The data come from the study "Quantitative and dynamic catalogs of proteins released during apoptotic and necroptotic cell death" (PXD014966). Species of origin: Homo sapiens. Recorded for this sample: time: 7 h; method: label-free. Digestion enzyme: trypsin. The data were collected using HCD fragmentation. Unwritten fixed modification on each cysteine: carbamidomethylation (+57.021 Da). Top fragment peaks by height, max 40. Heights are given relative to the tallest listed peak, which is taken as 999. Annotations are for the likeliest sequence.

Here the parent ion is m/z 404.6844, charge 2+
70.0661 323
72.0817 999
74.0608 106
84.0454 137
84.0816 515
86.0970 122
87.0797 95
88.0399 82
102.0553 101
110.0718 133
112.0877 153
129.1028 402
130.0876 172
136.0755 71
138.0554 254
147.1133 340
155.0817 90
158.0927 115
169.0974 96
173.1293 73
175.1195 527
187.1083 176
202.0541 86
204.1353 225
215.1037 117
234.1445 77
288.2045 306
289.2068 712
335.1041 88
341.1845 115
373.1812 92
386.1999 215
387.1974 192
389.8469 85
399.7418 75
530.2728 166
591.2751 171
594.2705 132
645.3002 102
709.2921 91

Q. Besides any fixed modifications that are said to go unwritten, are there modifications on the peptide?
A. Yes, it has oxidation on M5.

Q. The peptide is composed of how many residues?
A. 7 residues in total.

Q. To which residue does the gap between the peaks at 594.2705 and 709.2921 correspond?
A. Taking the difference yields 115.0216, in agreement with aspartate (D), residue mass 115.0269.

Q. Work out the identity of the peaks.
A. 175.12 (y1), 594.27 (y5), 709.29 (y6), 215.10 (b2), 158.09 (y1-NH3), 187.11 (a2), 72.08 (Imm-V), 88.04 (Imm-D), 112.09 (Imm-R-NH3)

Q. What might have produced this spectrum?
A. VDNAM[Oxidation]SR - fairly confident